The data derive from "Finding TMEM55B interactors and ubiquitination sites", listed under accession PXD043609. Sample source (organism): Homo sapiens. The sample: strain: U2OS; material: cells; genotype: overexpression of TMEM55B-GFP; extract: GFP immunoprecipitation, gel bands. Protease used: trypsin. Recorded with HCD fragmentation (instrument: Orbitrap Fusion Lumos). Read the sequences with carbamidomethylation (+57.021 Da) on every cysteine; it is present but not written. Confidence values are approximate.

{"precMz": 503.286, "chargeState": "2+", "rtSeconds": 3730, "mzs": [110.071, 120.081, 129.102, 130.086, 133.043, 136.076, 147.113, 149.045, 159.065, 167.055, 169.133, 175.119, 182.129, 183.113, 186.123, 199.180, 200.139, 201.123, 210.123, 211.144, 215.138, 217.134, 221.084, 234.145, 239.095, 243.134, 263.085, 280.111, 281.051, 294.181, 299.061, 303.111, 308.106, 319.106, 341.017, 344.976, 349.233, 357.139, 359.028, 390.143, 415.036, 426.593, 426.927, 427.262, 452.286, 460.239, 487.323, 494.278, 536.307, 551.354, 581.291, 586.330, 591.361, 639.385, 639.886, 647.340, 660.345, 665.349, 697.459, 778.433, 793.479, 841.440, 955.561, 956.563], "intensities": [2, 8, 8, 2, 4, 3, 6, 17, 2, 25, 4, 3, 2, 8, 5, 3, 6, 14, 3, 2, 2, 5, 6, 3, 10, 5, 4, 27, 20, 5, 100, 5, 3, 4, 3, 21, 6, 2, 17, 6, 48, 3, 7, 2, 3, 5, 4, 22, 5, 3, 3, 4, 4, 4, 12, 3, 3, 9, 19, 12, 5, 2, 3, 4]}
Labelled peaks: {"imm(F)": 120.08, "y1-H2O": 129.10, "y1-NH3": 130.09, "y1": 147.11, "a2": 200.14, "b2-H2O": 210.12, "y2": 294.18, "p-H2O 2+": 494.28, "y4": 536.31, "b5-H2O": 581.29, "y5-H2O": 647.34, "y5": 665.35, "y6": 778.43, "b7-H2O": 841.44}
Assignment: QVLEELFK (0.90)
Modifications: none
Explained intensity: 16%
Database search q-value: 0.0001